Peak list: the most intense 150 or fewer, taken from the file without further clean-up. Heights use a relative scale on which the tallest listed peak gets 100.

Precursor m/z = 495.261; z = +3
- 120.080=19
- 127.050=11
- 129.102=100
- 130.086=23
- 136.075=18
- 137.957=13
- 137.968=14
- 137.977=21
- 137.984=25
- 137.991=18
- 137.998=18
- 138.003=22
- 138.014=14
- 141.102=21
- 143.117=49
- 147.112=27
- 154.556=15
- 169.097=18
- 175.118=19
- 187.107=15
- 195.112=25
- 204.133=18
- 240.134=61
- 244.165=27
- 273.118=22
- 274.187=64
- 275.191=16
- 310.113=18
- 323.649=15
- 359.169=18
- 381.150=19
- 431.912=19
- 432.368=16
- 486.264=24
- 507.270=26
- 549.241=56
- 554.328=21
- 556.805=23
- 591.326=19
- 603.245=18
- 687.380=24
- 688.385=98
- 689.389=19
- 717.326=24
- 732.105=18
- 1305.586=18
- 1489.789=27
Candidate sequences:
* DH[Carbamidomethyl]APAPAAAAPAAAPK (0.35)
* [Carbamidomethyl]-DHAPAPAAAAPAAAPK (0.25)
* D[Carbamidomethyl]HAPAPAAAAPAAAPK (0.10)
Precursor neutral mass: 1482.761 Da
Fragment ions (first sequence):
129.102	y(1)-H2O
130.086	y(1)-NH3
147.112	y(1)
240.134	APA internal
244.165	y(2)
310.113	b(2)
323.649	b(6)^2
359.169	b(7)^2
381.150	b(3)
549.241	b(5)
554.328	y(6)
717.326	b(7)

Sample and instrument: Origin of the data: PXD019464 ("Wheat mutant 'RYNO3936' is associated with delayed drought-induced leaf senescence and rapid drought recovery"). Taxonomy: Triticum aestivum. Experimental condition: material: leaf. The protease used was trypsin. Spectrometer: Orbitrap Fusion.